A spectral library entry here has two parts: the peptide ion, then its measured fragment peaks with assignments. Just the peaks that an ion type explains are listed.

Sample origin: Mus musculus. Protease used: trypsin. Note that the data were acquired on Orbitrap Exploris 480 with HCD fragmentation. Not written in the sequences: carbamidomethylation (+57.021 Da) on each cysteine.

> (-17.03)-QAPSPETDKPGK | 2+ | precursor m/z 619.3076
129.1024	70	y1-H2O
147.1125	32	y1
301.1869	27	y3
427.2287	15	y8-H2O 2+
436.2310	100	y8 2+
528.2751	43	y10 2+
571.2737	14	int(PETDK)
645.3616	34	y6
871.4573	88	y8
958.4841	16	y9
Certainty: 0.99

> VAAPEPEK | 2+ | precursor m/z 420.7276
129.1024	62	y1-H2O
130.0864	39	y1-NH3
143.1181	63	a2
147.1130	78	y1
171.1131	100	b2
242.1501	14	b3
300.1573	30	y5 2+
335.6729	13	y6 2+
373.2088	86	y3
484.2427	10	y4-H2O
599.3051	75	y5
670.3412	74	y6
741.3788	62	y7
Certainty: 0.99